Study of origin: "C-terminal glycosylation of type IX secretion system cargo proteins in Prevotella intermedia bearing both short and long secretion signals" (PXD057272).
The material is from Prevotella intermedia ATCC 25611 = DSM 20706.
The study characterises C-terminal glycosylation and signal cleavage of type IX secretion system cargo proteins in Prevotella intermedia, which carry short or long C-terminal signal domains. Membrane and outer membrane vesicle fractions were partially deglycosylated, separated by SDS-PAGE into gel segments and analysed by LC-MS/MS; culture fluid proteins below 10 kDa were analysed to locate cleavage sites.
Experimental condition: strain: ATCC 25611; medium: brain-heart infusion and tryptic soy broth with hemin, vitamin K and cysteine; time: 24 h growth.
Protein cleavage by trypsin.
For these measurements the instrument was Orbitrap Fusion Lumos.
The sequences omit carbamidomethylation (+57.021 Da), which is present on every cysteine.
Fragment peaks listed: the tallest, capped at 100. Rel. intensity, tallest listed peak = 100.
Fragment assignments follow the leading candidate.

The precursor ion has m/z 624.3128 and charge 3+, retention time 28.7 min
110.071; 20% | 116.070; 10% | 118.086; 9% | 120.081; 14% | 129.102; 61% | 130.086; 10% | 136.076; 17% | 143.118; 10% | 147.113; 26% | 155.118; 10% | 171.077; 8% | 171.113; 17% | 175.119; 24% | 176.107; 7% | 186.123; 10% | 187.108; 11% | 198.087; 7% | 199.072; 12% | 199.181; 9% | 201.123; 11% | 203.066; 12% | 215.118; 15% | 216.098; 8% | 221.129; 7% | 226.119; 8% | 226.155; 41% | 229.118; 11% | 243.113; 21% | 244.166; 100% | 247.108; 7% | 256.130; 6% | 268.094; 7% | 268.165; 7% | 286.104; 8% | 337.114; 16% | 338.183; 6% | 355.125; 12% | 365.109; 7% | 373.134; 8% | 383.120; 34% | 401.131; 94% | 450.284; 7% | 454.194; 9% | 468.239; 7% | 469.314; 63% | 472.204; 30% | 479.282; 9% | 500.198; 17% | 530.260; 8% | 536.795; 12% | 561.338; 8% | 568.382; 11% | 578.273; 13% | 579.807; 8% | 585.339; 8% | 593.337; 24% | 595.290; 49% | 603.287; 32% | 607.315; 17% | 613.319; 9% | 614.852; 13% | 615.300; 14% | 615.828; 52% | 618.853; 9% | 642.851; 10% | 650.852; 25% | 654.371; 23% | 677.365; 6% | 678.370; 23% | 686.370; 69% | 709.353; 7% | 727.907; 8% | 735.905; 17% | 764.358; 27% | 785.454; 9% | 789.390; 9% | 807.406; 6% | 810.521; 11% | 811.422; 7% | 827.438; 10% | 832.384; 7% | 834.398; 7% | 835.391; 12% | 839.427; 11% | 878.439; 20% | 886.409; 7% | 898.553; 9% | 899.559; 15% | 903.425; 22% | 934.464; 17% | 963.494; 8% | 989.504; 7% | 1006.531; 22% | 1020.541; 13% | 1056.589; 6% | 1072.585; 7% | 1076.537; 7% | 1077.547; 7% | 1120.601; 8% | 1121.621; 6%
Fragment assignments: 244.166: y2; 401.131: b4; 686.370: y12 2+; 469.314: y4; 129.102: y1-H2O; 226.155: y2-H2O; 383.120: b4-H2O; 472.204: a5; 147.113: y1; 650.852: y11 2+; 593.337: y10 2+; 654.371: y12-CH4SO 2+; 735.905: y13 2+; 500.198: b5; 536.795: y9 2+; 199.072: b2; 810.521: y7; 568.382: y5; 130.086: y1-NH3; 479.282: y8 2+; 618.853: y11-CH4SO 2+; 286.104: b3; 373.134: a4; 171.077: a2; 561.338: y10-CH4SO 2+; 1072.585: y9; 268.094: b3-H2O; 677.365: y12-H2O 2+
Potential peptides: {"[Gln->pyro-Glu]-QSSDVADIDM[Oxidation]NKVPKPK": "near certain, 99%"}
Theoretical neutral mass: 1869.9142 Da; Share of listed intensity explained: 45%; From protein: ATP-dependent Clp protease ATP-binding subunit ClpX (clpX, A0A0H5B2X5); Stretches of unproven order: Q1-S2, N11-K12, P14-K15